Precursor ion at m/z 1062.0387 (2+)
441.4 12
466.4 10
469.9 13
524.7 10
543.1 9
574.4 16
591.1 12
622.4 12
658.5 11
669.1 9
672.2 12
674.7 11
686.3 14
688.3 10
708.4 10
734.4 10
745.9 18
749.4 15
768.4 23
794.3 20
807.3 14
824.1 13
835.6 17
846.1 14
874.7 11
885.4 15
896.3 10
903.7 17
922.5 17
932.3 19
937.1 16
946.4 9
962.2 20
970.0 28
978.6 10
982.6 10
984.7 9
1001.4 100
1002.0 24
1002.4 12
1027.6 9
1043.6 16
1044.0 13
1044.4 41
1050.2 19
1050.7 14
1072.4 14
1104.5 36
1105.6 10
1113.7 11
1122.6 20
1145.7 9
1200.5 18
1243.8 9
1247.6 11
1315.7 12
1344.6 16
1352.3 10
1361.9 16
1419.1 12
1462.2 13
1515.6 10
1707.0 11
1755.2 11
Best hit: VLGVDYFGLSAPGPEVFEAR
Confidence: uncertain
Lower-ranked matches: none
Measured neutral mass: 2122.063 Da
Fragment matches:
m/z 1001.4: y9
m/z 1104.5: b11-H2O
m/z 794.3: b7
m/z 1122.6: b11
m/z 1072.4: y10
m/z 466.4: b5-H2O
m/z 1105.6: b11-H2O iso1
m/z 946.4: b9-H2O

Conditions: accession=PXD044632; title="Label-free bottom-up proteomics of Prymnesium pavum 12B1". Taxonomy: Prymnesium parvum. enzyme=trypsin. Recorded with CID fragmentation (instrument: Orbitrap Fusion). MS2 resolution: low (0.5 m/z tolerance).